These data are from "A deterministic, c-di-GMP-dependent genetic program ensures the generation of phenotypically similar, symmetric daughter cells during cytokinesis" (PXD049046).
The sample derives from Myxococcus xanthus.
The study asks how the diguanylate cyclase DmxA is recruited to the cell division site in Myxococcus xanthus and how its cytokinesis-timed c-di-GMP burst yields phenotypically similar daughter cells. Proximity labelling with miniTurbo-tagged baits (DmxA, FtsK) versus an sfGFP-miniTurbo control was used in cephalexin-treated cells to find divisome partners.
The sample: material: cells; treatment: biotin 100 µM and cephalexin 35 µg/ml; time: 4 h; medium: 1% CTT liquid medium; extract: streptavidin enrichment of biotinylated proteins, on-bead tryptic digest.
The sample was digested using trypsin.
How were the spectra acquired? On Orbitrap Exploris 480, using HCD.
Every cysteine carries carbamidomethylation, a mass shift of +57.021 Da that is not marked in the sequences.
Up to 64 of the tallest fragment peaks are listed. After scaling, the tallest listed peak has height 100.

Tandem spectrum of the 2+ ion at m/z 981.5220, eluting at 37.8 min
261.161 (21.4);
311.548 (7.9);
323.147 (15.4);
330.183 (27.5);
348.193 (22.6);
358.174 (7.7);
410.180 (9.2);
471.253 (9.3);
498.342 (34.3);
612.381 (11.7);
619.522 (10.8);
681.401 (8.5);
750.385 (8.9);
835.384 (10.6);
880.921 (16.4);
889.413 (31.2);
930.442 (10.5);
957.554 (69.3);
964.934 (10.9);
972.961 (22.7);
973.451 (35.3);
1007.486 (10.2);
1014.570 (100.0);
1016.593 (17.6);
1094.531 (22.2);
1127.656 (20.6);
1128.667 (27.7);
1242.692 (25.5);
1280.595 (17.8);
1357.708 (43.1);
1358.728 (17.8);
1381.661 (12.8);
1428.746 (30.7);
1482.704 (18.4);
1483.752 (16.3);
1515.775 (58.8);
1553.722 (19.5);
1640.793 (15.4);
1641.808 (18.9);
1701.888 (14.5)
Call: LFSVSADDLGPFTNPLLR
Match confidence: 0.99
Not ruled out: none found
Mods: none
Calculated monoisotopic mass: 1961.0258 Da
Precursor mass error: +1.8 ppm
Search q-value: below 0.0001
Precursor neutral mass: 1961.029 Da
Order not shown by the fragments: L1-F2, P11-T13, P15-R18
Matched peaks: 1014.570 -> y9 | 957.554 -> y8 | 1515.775 -> y14 | 1357.708 -> y12 | 498.342 -> y4 | 1428.746 -> y13 | 1128.667 -> y10 iso1 | 330.183 -> b3-H2O | 1242.692 -> y11 | 348.193 -> b3 | 261.161 -> b2 | 1127.656 -> y10 | 1701.888 -> y16 | 612.381 -> y5 | 835.384 -> b8 | 930.442 -> b9-H2O
Further peaks fit a co-eluting peptide: NAHSATTWSGQYVGGAEAR, 2+, precursor 981.96. Ions: 323.147 -> b3 | 410.180 -> b4 | 1007.486 -> y10 | 1280.595 -> y12 | 1482.704 -> y14